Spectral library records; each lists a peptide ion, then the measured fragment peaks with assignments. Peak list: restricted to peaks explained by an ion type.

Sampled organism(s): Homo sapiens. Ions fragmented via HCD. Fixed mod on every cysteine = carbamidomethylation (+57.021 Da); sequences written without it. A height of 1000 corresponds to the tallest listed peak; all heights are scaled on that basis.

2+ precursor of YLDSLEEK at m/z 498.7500
833.431 127 = y7 | 720.346 554 = y6 | 702.334 45 = y6-18 | 605.318 176 = y5 |
518.285 42 = y4 | 459.213 13 = internal-SLEE | 445.196 43 = internal-DSLE | 405.200 48 = y3 |
392.185 15 = b3 | 387.190 111 = y3-18 | 372.179 24 = internal-LEE | 330.167 15 = internal-SLE |
316.150 28 = internal-LDS | 298.142 88 = internal-LDS-18 | 277.157 78 = b2 | 276.157 141 = y2 |
259.094 32 = internal-EE | 258.146 150 = y2-18 | 249.161 760 = a2 | 243.135 47 = internal-LE |
241.083 17 = internal-EE-18 | 229.119 23 = internal-LD | 203.068 13 = internal-DS | 201.125 44 = internal-SL |
183.114 14 = internal-SL-18 | 173.130 24 = internal-SL-28 | 147.114 46 = y1 | 136.077 1000 = imm(Y) |
130.087 38 = y1-17 | 129.103 86 = y1-18
ID confidence: secure

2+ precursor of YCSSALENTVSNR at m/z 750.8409
1177.577 825 = y11 | 1159.560 86 = y11-18 | 1090.547 224 = y10 | 1072.528 28 = y10-18 |
1003.520 241 = y9 | 932.479 405 = y8 | 819.395 503 = y7 | 690.353 295 = y6 |
576.307 106 = y5 | 475.265 133 = y4 | 411.132 39 = b3 | 406.141 35 = internal-CSSA |
376.193 213 = y3 | 324.101 356 = b2 | 296.106 116 = a2 | 248.069 39 = internal-CS |
244.092 34 = internal-EN | 201.123 33 = internal-TV | 175.119 316 = y1 | 136.076 1000 = imm(Y) |
133.043 161 = imm(C(cam)) | 112.087 39 = imm(R-17) | 102.055 30 = imm(E)
ID confidence: secure

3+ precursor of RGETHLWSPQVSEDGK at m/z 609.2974
1132.528 165 = y10 | 967.468 137 = b8 | 949.460 136 = b8-18 | 946.445 317 = y9 |
939.472 54 = a8 | 928.440 45 = y9-18 | 880.440 126 = b7 | 859.412 531 = y8 |
852.441 52 = a7 | 841.401 52 = y8-18 | 762.360 60 = y7 | 745.334 143 = y7-17 |
694.360 587 = b6 | 677.335 27 = b6-17 | 666.366 250 = a6 | 656.287 176 = internal-PQVSED |
634.302 284 = y6 | 616.292 41 = y6-18 | 596.793 114 = b10(2+) | 581.277 1000 = b5 |
564.256 27 = b5-17 | 563.268 48 = b5-18 | 553.282 183 = a5 | 535.234 355 = y5 |
532.767 36 = b9(2+) | 523.762 28 = b9-18(2+) | 517.221 45 = y5-18 | 484.239 402 = b8(2+) |
475.234 153 = b8-18(2+) | 464.723 28 = y9-18(2+) | 448.203 48 = y4 | 444.218 178 = b4 |
440.724 125 = b7(2+) | 430.209 204 = y8(2+) | 426.208 61 = b4-18 | 421.697 35 = y8-17(2+) |
416.223 36 = a4 | 412.219 70 = internal-SPQV | 387.200 28 = internal-LWS | 347.684 242 = b6(2+) |
343.170 126 = b3 | 332.108 32 = internal-SED | 325.186 120 = internal-PQV | 319.160 135 = y3 |
315.176 40 = a3 | 313.150 50 = internal-SPQ | 300.171 50 = internal-LW | 291.142 663 = b5(2+) |
282.137 70 = b5-18(2+) | 272.175 30 = internal-LW-28 | 226.118 298 = internal-PQ | 217.082 28 = internal-SE |
204.134 365 = y2 | 198.123 34 = internal-PQ-28 | 187.107 35 = y2-17 | 186.123 73 = y2-18 |
159.091 428 = imm(W) | 147.112 52 = y1 | 130.086 47 = y1-17 | 129.102 163 = y1-18 |
110.071 151 = imm(H)
ID confidence: secure